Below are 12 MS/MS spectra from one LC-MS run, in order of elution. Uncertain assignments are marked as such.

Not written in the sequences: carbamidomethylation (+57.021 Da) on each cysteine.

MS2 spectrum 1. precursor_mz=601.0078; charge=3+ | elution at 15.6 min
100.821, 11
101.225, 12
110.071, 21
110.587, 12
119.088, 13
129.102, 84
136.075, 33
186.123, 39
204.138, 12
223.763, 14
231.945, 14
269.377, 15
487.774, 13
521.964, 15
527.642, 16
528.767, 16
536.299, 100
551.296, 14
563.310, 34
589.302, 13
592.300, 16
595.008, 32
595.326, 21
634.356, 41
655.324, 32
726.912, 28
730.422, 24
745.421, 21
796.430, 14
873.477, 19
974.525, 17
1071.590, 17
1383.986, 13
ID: YGKGKPVPTQGSRKGGAL
Estimated probability: 90%
Share of listed intensity explained: 55% | Bonds covered: 7 of 17
Fragment annotation:
136.075	immonium Y
186.123	internal GK
487.774	y10²⁺
527.642	y16³⁺
536.299	y11²⁺
592.300	b12-NH3²⁺
595.008	precursor-H2O³⁺
595.326	precursor-NH3³⁺
634.356	y13²⁺
726.912	y15²⁺
730.422	b7
745.421	y8
873.477	y9
974.525	y10
1071.590	y11

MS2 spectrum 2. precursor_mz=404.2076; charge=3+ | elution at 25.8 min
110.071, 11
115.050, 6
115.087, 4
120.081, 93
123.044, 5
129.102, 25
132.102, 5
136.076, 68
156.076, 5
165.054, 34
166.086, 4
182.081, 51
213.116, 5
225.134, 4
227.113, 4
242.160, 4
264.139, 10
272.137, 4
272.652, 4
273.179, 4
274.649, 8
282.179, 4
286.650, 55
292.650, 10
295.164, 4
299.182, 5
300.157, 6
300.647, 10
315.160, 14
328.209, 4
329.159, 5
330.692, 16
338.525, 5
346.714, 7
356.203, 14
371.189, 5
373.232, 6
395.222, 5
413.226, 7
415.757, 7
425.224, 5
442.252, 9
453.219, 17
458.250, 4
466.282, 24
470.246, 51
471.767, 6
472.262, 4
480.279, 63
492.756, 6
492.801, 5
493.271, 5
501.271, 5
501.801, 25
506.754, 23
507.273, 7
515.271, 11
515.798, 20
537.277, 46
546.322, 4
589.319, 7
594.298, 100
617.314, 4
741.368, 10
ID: no peptide assigned

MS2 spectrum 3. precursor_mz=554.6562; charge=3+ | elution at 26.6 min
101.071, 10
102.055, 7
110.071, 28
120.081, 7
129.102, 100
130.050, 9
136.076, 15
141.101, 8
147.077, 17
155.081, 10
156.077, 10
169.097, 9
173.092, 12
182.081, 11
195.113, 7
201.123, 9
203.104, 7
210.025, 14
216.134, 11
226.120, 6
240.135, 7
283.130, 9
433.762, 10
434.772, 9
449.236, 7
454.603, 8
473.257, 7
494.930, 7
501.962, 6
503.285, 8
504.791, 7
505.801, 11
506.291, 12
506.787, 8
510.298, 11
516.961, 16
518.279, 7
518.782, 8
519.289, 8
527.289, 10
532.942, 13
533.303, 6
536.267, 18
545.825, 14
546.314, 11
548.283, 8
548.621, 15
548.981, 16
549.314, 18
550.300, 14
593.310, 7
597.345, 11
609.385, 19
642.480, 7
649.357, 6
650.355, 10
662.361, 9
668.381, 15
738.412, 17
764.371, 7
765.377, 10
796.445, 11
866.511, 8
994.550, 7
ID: QRLQAAQKEHARLL
Estimated probability: 90%
Share of listed intensity explained: 26% | Bonds covered: 5 of 13
Fragment annotation:
101.071	a1
102.055	immonium E
110.071	immonium H
433.762	y7²⁺
518.279	b9-H2O²⁺
518.782	b9-NH3²⁺
527.289	b9²⁺
533.303	y9²⁺
548.981	precursor-NH3³⁺
549.314	precursor-NH3³⁺+i
597.345	b5
609.385	y5
668.381	b6
738.412	y6
796.445	b7
866.511	y7

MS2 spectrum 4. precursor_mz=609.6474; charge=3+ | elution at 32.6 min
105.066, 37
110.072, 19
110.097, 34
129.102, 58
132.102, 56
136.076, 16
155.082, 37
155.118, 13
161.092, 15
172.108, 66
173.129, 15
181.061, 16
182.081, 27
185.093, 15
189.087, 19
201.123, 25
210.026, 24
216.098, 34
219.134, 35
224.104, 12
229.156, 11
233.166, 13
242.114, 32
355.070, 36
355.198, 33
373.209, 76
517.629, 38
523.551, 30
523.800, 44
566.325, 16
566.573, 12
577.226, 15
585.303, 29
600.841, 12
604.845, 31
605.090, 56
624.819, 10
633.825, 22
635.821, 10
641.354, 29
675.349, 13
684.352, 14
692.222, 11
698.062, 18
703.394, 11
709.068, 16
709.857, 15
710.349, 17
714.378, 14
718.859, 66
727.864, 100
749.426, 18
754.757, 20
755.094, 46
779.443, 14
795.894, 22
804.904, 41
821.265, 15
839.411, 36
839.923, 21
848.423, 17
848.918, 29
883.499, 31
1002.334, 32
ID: STPRSGKSPSPSPTSPGSL
Estimated probability: 90%
Share of listed intensity explained: 40% | Bonds covered: 7 of 18
Fragment annotation:
132.102	y1
161.092	a2
189.087	b2
201.123	y2-H2O
219.134	y2
224.104	internal SPG-H2O
242.114	internal SPG
355.198	y4-H2O
373.209	y4
585.303	b12²⁺
624.819	b13-H2O²⁺
633.825	b13²⁺
675.349	b14-H2O²⁺
684.352	b14²⁺
718.859	b15-H2O²⁺
727.864	b15²⁺
795.894	b17-H2O²⁺
804.904	b17²⁺
839.411	b18-H2O²⁺
848.423	b18²⁺
848.918	b18²⁺+i

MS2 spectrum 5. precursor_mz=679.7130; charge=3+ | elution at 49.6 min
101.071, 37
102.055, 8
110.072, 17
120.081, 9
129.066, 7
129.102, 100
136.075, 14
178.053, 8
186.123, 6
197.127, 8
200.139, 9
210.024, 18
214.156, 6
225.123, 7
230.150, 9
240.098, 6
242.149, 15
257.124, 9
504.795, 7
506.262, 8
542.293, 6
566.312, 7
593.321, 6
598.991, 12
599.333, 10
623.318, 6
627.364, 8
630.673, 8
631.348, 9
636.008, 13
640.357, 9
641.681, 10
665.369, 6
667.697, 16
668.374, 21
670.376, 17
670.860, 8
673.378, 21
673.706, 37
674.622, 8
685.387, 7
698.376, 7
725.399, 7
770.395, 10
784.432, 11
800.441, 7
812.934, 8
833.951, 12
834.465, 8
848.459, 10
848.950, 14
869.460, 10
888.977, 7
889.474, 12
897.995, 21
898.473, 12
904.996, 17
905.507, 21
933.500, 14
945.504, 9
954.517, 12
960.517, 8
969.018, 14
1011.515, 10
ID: unidentified

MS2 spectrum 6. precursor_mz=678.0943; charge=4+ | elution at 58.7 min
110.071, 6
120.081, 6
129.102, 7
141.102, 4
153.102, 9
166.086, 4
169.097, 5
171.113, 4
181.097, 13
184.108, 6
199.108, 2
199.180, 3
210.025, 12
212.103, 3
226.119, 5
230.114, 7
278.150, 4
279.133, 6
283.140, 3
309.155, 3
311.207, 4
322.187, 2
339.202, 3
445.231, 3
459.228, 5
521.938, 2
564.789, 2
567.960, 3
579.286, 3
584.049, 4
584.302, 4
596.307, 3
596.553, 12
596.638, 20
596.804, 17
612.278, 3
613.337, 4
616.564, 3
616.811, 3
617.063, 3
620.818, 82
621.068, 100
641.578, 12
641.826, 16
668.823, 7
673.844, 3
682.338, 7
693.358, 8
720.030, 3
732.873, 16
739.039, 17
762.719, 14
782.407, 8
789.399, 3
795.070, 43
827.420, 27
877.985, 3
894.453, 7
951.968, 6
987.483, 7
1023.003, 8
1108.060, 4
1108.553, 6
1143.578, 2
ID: AGTPPAGLAADSHVKICQRAEGAERF
Estimated probability: 99%
Share of listed intensity explained: 70% | Bonds covered: 17 of 25
Fragment annotation:
110.071	immonium H
120.081	immonium F
166.086	y1
212.103	b3-H2O
226.119	y3²⁺
230.114	b3
309.155	b4-H2O
322.187	y2
339.202	internal PAGL
459.228	y8-H2O²⁺
521.938	y13³⁺
579.286	y5
596.638	y15³⁺
612.278	y10²⁺
620.818	y23⁴⁺
621.068	y23⁴⁺+i
668.823	y11²⁺
673.844	precursor-NH3⁴⁺
682.338	y18³⁺
720.030	y19³⁺
732.873	y12²⁺
739.039	y20³⁺
762.719	y21³⁺
782.407	y13²⁺
795.070	y22³⁺
827.420	y23³⁺
894.453	y15²⁺
951.968	y16²⁺
987.483	y17²⁺
1023.003	y18²⁺
1108.060	y20²⁺
1108.553	y20²⁺+i
1143.578	y21²⁺

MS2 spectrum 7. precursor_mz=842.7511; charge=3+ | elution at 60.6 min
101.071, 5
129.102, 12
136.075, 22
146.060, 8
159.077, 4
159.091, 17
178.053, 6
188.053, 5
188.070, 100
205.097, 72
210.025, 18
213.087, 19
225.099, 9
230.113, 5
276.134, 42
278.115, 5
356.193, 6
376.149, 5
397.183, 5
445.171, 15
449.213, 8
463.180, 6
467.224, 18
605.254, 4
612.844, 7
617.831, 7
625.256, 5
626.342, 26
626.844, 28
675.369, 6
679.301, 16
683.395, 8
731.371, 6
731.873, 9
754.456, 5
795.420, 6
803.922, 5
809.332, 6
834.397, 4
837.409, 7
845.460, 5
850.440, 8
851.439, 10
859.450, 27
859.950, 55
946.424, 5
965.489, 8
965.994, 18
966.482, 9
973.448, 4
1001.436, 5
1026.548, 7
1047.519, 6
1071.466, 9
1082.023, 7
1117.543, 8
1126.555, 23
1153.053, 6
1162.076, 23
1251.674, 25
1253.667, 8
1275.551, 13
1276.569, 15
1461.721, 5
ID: KKQAQVATGGGPGAPPGSQPDYSAAW
Estimated probability: 90%
Share of listed intensity explained: 50% | Bonds covered: 8 of 25
Fragment annotation:
101.071	immonium Q
129.102	b2²⁺
136.075	immonium Y
159.091	immonium W
205.097	y1
230.113	internal ATG
276.134	y2
376.149	internal PDY
463.180	internal PDYS
467.224	internal PPGSQ
605.254	internal PDYSAA
617.831	b14-NH3²⁺
626.342	b14²⁺
626.844	b14²⁺+i
754.456	b7
795.420	b18²⁺
850.440	b19-H2O²⁺
859.450	b19²⁺
859.950	b19²⁺+i
965.489	b21²⁺
1082.023	b23-NH3²⁺
1117.543	b24-NH3²⁺
1153.053	b25-NH3²⁺
1251.674	b14
1275.551	y12

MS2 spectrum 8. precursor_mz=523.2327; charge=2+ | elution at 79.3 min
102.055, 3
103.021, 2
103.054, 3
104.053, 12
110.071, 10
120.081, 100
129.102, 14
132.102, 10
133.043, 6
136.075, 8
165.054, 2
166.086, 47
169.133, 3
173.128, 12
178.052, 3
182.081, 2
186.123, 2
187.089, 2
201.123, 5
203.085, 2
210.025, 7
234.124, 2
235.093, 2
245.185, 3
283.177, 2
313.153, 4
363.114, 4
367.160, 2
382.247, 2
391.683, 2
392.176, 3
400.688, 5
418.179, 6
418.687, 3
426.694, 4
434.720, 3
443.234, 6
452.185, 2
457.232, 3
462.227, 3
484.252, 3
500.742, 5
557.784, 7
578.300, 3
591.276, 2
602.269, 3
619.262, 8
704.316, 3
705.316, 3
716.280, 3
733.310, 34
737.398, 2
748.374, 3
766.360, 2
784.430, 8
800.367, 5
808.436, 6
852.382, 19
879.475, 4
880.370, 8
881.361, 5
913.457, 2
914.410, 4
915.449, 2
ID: MACANKGFF
Estimated probability: 50%
Other candidates: MMRAENFF (confidence 15%)
Another sequence also explains some of the peaks.
Fragment annotation for the first candidate:
104.053	immonium M
120.081	immonium F
133.043	immonium C(cam)
166.086	y1
186.123	internal KG
203.085	b2
313.153	y2
363.114	b3
367.160	b7²⁺
705.316	a7
716.280	b7-NH3
733.310	b7
852.382	a8
880.370	b8
914.410	y8

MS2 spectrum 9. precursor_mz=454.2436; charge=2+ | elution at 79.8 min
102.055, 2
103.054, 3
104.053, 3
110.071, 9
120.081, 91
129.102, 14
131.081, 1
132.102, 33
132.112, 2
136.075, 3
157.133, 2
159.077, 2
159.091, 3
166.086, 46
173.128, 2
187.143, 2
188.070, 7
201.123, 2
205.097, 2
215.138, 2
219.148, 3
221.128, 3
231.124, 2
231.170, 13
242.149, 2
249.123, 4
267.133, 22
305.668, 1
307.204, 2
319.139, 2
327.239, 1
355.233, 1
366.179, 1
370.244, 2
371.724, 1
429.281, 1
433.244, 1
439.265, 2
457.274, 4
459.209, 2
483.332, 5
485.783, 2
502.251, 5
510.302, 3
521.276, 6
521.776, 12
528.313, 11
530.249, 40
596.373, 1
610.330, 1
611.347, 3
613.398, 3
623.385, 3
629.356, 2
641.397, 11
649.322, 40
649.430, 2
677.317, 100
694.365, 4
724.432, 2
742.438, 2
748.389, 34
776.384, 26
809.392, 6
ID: RGMGGAFVL
Estimated probability: 90%
Share of listed intensity explained: 62% | Bonds covered: 4 of 8
Fragment annotation:
104.053	immonium M
120.081	immonium F
132.102	y1
231.170	y2
459.209	b5
502.251	a6
530.249	b6
649.322	a7
677.317	b7
748.389	a8
776.384	b8

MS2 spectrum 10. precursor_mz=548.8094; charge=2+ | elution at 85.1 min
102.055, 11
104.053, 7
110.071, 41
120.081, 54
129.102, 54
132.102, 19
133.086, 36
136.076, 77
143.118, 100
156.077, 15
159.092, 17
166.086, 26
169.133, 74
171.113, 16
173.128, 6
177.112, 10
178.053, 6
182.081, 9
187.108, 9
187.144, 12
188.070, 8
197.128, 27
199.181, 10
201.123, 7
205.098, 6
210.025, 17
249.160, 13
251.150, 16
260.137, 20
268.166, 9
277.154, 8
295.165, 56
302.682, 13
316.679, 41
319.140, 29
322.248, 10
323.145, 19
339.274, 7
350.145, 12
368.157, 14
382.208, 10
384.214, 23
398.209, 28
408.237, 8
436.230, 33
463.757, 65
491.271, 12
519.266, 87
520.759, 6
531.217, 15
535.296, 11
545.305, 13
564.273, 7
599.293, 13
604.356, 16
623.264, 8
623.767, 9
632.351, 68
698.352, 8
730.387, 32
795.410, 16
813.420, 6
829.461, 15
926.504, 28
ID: GLPVGQHIYL
Estimated probability: 95%
Share of listed intensity explained: 47% | Bonds covered: 6 of 9
Fragment annotation:
110.071	immonium H
132.102	y1
136.076	immonium Y
143.118	a2
171.113	b2
268.166	b3
277.154	y2-H2O
295.165	y2
323.145	internal GQH
382.208	internal PVGQ
436.230	internal GQHI
463.757	y8²⁺
519.266	internal PVGQH
545.305	y4
632.351	internal PVGQHI
730.387	y6
829.461	y7
926.504	y8

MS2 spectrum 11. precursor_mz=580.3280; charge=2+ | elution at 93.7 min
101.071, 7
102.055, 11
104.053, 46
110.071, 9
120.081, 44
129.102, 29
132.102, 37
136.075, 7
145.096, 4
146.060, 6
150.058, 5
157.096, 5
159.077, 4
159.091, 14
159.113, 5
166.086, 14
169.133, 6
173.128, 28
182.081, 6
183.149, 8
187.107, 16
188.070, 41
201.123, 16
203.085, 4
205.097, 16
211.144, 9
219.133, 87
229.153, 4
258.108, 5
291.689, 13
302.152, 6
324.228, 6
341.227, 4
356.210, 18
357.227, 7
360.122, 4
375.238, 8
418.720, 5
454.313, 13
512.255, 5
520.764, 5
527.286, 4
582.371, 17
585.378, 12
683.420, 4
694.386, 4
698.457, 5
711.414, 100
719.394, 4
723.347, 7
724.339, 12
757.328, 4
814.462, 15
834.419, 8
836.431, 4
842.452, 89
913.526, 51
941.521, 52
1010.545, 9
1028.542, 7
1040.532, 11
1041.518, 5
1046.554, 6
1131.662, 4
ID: RLAIQEMVSL
Estimated probability: 99%
Share of listed intensity explained: 61% | Bonds covered: 7 of 9
Fragment annotation:
101.071	immonium Q
102.055	immonium E
104.053	immonium M
132.102	y1
159.113	internal VS-CO
187.107	internal VS
201.123	y2-H2O
219.133	y2
258.108	internal QE
291.689	b5²⁺
341.227	b3
356.210	b6²⁺
454.313	b4
582.371	b5
683.420	a6
694.386	b6-NH3
711.414	b6
814.462	a7
842.452	b7
913.526	a8
941.521	b8
1010.545	b9-H2O

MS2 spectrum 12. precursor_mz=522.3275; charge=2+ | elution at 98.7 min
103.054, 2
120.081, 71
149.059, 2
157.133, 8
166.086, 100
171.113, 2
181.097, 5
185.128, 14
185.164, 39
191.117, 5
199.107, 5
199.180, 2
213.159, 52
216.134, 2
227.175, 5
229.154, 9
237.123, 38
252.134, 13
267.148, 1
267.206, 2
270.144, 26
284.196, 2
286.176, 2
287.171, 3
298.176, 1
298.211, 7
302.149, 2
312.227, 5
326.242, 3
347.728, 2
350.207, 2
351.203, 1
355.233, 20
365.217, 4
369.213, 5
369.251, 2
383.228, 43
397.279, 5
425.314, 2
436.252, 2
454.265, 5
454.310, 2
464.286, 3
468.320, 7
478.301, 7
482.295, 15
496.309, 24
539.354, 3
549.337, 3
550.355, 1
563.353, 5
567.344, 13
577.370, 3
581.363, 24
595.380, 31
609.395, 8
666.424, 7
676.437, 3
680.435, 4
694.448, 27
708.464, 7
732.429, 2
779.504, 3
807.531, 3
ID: LVVPTAILAF
Estimated probability: 95%
Share of listed intensity explained: 76% | Bonds covered: 6 of 9
Fragment annotation:
120.081	immonium F
157.133	internal AI-CO
166.086	y1
171.113	internal PT-CO
181.097	internal PT-H2O
185.128	internal AI
185.164	a2
199.107	internal PT
199.180	internal IL-CO
213.159	b2
227.175	internal IL
237.123	y2
252.134	internal PTA-H2O
270.144	internal PTA
286.176	internal TAI
298.176	internal VPT
298.211	internal AIL
312.227	b3
350.207	y3
369.213	internal VPTA
369.251	internal AILA
383.228	internal PTAI
496.309	internal PTAIL
563.353	b6-H2O
567.344	internal PTAILA
581.363	b6
676.437	b7-H2O
694.448	b7
732.429	y7
807.531	b8

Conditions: Origin (species): Homo sapiens. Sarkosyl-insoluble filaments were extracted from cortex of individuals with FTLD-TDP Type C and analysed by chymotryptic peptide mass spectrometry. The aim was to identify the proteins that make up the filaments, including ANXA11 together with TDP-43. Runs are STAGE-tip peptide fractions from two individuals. Experimental condition: material: prefrontal cortex, sarkosyl-insoluble filament extract; clinical group: FTLD-TDP type C; extract: sarkosyl-insoluble, chymotrypsin digest; fraction: 4. Digestion protease: chymotrypsin. Run on Q Exactive Plus, fragmented with HCD.